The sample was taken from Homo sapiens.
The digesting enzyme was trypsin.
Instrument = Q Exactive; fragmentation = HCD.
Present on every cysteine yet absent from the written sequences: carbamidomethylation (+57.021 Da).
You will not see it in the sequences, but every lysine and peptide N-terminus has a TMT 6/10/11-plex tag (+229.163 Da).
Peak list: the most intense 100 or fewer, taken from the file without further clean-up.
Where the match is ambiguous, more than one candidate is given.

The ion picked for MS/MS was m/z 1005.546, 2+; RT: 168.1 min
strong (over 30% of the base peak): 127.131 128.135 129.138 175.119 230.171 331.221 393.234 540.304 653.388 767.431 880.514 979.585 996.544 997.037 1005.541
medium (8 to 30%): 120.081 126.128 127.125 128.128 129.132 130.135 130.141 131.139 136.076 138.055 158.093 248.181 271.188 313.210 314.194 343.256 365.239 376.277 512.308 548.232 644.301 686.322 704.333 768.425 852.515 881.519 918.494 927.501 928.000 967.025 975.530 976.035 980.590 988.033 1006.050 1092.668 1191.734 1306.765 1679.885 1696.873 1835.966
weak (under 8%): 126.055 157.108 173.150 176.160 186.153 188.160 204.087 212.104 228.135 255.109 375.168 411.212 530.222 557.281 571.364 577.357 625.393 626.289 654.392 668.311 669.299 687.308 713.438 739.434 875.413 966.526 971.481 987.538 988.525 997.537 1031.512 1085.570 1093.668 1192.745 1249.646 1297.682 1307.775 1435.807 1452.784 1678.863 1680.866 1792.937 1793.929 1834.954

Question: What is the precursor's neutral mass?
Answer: Taking the proton mass 1.00728 off the m/z and then multiplying by 2 gives 2009.077 Da.

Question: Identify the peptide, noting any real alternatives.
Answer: {"YFLNLVLVDEEDRR": "99%"}

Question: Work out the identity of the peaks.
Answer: 175.119 is y1, 331.221 is y2, 704.333 is y5, 1031.512 is y8, 393.234 is b1, 540.304 is b2, 653.388 is b3, 767.431 is b4, 880.514 is b5, 979.585 is b6, 1092.668 is b7, 1191.734 is b8, 1306.765 is b9, 1435.807 is b10, 1679.885 is b12, 1835.966 is b13, 918.494 is b13 2+, 157.108 is y1-H2O, 158.093 is y1-NH3, 313.210 is y2-H2O, 314.194 is y2-NH3, 557.281 is y4-H2O, 686.322 is y5-H2O, 687.308 is y5-NH3, 1452.784 is y12-H2O, 365.239 is a1, 512.308 is a2, 625.393 is a3, 739.434 is a4, 852.515 is a5, 996.544 is prec-H2O 2+, 228.135 is int LN, 530.222 is int EEDR, 120.081 is immonium F, 136.076 is immonium Y, 230.171 is tag ion, 126.128 is reporter, 127.125 is reporter, 127.131 is reporter, 128.128 is reporter, 128.135 is reporter, 129.132 is reporter, 129.138 is reporter, 130.135 is reporter, 130.141 is reporter, 131.139 is reporter, 654.392 is b3 13C, 881.519 is b5 13C, 980.590 is b6 13C, 997.037 is prec-H2O 2+ 13C, 997.537 is prec-H2O 2+ 13C2, 1093.668 is b7 13C, 1192.745 is b8 13C, 1307.775 is b9 13C

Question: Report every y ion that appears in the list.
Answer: y1, y2, y5 and y8.